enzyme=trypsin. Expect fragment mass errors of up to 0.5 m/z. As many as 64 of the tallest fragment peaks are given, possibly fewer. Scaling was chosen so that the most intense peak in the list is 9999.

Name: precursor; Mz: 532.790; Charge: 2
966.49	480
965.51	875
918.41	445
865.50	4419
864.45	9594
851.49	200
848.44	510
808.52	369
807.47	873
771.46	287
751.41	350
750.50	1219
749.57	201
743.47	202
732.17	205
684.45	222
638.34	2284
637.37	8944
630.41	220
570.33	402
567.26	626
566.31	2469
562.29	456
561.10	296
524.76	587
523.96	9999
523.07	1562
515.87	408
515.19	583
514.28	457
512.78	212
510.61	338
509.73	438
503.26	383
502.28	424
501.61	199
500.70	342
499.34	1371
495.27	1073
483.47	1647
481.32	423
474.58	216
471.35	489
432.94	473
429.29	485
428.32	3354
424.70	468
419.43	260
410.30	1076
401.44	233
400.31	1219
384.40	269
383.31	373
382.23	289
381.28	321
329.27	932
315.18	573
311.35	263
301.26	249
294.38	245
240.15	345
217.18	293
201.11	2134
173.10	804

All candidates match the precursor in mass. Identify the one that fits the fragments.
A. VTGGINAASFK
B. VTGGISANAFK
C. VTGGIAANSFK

Choice C (VTGGIAANSFK). The counts of b and y ions that match are 16 for A, 14 for B and 19 for C.

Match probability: 99%
Explained peaks: 173.10: a2, 201.11: b2, 240.15: b3-H2O, 315.18: b4, 381.28: y3, 400.31: a5, 410.30: b5-H2O, 428.32: b5, 429.29: b5 isotope, 471.35: a6, 481.32: b6-H2O, 483.47: y10++, 495.27: y4, 499.34: b6, 523.96: prec-H2O++, 566.31: y5, 567.26: y5 isotope, 570.33: b7, 637.37: y6, 638.34: y6 isotope, 684.45: b8, 750.50: y7, 751.41: y7 isotope, 771.46: b9, 807.47: y8, 808.52: y8 isotope, 864.45: y9, 865.50: y9 isotope, 918.41: b10, 965.51: y10, 966.49: y10 isotope